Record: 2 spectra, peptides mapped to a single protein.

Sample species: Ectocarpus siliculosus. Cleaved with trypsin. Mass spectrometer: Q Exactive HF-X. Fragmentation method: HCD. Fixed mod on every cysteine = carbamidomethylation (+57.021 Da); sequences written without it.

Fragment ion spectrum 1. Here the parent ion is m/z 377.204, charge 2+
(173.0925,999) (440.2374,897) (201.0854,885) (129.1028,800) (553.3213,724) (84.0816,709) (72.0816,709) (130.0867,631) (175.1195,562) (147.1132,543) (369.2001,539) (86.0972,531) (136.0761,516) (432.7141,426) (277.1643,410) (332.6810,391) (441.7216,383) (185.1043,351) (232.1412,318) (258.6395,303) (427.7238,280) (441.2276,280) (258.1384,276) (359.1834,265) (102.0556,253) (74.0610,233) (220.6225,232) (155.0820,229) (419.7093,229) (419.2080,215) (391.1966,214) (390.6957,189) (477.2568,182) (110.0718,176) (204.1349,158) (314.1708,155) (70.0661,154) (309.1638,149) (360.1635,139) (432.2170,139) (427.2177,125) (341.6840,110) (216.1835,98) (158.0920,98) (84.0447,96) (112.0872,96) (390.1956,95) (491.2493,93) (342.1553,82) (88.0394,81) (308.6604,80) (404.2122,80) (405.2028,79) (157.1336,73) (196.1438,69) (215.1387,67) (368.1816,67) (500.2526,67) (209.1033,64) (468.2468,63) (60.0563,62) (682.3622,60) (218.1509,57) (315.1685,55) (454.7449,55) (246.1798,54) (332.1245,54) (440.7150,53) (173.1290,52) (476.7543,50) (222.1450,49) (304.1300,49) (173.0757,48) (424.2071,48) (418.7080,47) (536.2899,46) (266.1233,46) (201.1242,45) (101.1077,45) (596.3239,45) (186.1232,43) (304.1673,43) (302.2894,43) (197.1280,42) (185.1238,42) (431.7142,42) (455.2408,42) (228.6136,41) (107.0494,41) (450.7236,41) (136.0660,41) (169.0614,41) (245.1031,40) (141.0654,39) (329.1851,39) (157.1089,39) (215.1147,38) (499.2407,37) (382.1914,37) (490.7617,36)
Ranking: {"AELAHGR": "almost certain, 99%"}
Fragment annotation: 175.1195 (y1+); 232.1412 (y2+); 369.2001 (y3+); 440.2374 (y4+); 220.6225 (y4++); 553.3213 (y5+); 277.1643 (y5++); 682.3622 (y6+); 341.6840 (y6++); 201.0854 (b2+); 314.1708 (b3+); 157.1089 (y1-H2O+); 158.0920 (y1-NH3+); 215.1147 (y2-NH3+); 536.2899 (y5-NH3+); 332.6810 (y6-H2O++); 173.0925 (a2+); 266.1233 (int. AHG); 84.0447 (immonium E-H2O); 86.0972 (immonium L/I); 102.0556 (immonium E); 110.0718 (immonium H); 112.0872 (immonium R-NH3)

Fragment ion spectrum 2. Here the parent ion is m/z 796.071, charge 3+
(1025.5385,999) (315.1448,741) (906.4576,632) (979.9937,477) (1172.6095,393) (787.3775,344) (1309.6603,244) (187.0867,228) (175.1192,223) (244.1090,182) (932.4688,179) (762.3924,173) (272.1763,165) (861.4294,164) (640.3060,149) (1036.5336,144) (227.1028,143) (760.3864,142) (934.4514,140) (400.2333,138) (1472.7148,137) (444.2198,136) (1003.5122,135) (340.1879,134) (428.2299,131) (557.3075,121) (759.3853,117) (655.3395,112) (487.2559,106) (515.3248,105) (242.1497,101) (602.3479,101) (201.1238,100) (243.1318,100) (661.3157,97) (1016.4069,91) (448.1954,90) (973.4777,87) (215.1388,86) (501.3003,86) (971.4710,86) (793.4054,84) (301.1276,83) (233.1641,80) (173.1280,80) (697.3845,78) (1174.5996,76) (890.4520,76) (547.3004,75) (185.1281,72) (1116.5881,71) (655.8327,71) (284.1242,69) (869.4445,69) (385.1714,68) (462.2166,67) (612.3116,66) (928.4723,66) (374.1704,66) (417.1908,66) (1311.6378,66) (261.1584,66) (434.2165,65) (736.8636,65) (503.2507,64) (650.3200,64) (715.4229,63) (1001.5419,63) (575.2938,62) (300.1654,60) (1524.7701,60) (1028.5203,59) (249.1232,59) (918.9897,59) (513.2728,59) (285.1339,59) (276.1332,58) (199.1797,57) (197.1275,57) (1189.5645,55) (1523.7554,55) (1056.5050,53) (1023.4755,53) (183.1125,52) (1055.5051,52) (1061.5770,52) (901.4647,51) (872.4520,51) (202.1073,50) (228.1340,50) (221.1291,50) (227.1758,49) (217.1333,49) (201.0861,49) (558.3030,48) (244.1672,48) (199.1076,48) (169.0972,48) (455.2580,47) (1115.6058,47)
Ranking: {"AGWIFPEIYHFPGNTVLGPDR": "almost certain, 99%"}
Fragment annotation: 175.1192 (y1+); 444.2198 (y4+); 557.3075 (y5+); 928.4723 (y9+); 1025.5385 (y10+); 513.2728 (y10++); 1172.6095 (y11+); 1309.6603 (y12+); 655.3395 (y12++); 1472.7148 (y13+); 736.8636 (y13++); 793.4054 (y14++); 906.4576 (y16++); 979.9937 (y17++); 1036.5336 (y18++); 315.1448 (b3+); 428.2299 (b4+); 575.2938 (b5+); 971.4710 (y17-NH3++); 400.2333 (a4+); 547.3004 (a5+); 173.1280 (int. TV-CO); 183.1125 (int. TV-H2O); 199.1076 (int. PE-CO); 201.1238 (int. TV); 215.1388 (int. EI-CO); 227.1028 (int. PE); 233.1641 (int. IF-CO); 243.1318 (int. EI); 244.1090 (int. GW); 261.1584 (int. IF); 285.1339 (int. HF); 301.1276 (int. YH); 340.1879 (int. PEI); 374.1704 (int. FPE); 448.1954 (int. YHF); 487.2559 (int. IFPE); 503.2507 (int. PEIY); 640.3060 (int. PEIYH); 787.3775 (int. PEIYHF)

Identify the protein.
Light harvesting complex protein (LHCP31, D7FUR2).

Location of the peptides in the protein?
AELAHGR (99-105), AGWIFPEIYHFPGNTVLGPDR (112-132).

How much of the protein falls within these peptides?
28 of its 256 residues (11%).